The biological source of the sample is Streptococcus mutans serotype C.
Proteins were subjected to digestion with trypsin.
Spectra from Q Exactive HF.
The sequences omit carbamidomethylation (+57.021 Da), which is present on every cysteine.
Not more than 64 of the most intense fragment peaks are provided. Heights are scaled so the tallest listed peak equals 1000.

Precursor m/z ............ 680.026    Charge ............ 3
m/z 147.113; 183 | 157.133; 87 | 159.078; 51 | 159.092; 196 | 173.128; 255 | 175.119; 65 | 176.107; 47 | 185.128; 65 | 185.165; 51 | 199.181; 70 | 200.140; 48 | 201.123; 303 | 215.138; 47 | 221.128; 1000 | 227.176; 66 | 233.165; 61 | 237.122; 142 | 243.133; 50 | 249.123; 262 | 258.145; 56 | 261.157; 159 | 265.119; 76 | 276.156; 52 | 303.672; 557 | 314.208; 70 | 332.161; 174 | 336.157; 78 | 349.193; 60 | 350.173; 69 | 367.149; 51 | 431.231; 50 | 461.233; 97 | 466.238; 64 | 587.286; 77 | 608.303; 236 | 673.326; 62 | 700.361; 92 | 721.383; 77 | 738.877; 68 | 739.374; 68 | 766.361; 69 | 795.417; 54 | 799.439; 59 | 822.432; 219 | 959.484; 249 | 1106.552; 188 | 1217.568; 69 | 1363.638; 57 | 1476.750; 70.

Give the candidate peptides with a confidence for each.
1) TFTVILEQFHTIFGQEK [99%]

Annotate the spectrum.
221.128,a2
201.123,internal TV
249.123,b2
173.128,internal TV-CO
959.484,y8
608.303,y5
822.432,y7
1106.552,y9
147.113,y1
332.161,b3-H2O
261.157,internal IF
461.233,y4
721.383,y6
1476.750,y12
314.208,internal TVI
199.181,internal IL-CO
350.173,b3
739.374,y12²⁺ 13C
738.877,y12²⁺
227.176,internal IL
673.326,y11-H2O²⁺
233.165,internal IF-CO
1363.638,y11
258.145,y2-H2O
795.417,y13²⁺
276.156,y2
431.231,b4-H2O
243.133,internal LE
215.138,internal TI

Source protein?
ATP-dependent helicase/deoxyribonuclease subunit B (rexB, Q8DT75), residues 501 to 517.